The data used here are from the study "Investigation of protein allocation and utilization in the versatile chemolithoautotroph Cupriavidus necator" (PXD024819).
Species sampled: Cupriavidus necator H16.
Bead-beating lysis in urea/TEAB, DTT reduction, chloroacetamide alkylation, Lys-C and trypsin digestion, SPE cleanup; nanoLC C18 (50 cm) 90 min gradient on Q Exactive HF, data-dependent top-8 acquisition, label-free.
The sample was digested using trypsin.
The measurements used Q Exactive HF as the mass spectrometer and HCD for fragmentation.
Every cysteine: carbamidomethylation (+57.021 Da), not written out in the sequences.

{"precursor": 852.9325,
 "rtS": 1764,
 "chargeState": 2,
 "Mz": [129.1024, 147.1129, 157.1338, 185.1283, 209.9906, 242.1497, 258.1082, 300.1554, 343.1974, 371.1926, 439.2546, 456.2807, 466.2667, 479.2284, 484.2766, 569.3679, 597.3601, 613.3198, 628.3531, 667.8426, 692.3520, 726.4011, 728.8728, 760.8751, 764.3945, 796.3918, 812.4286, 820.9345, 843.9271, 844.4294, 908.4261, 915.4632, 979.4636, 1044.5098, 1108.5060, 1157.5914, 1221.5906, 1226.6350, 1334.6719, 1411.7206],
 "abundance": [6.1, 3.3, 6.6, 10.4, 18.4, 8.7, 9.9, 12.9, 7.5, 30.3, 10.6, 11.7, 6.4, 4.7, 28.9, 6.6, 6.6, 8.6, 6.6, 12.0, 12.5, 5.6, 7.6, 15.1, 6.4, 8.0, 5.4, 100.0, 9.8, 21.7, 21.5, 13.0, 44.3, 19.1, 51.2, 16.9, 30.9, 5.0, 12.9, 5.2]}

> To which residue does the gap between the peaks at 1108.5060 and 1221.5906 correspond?
gap=113.0846; residue=leucine or isoleucine (L/I); residue mass=113.0841

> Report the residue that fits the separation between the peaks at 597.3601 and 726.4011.
The gap is 129.0410, which matches glutamate (E), residue mass 129.0426.

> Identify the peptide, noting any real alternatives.
  LAGELLEASEGRGGAM[Oxidation]K [confident, 99%]

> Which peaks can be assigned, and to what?
  820.9345 precursor-64(2+)
  1108.5060 y11
  979.4636 y10
  1221.5906 y12
  371.1926 b4
  484.2766 b5
  844.4294 y9-64
  908.4261 y9
  1044.5098 y11-64
  1157.5914 y12-64
  760.8751 y15(2+)
  915.4632 y10-64
  1334.6719 y13
  300.1554 GEL internal
  692.3520 y7
  667.8426 y13(2+)
  456.2807 a5
  185.1283 b2
  258.1082 AGE internal
  843.9271 precursor-18(2+)
  242.1497 b3
  796.3918 y16(2+)
  728.8728 y15-64(2+)
  343.1974 a4
  597.3601 b6
  628.3531 y7-64
  569.3679 a6
  157.1338 a2
  466.2667 b5-18
  764.3945 y16-64(2+)
  129.1024 y1-18
  726.4011 b7
  1411.7206 b15
  1226.6350 b12
  479.2284 y5
  147.1129 y1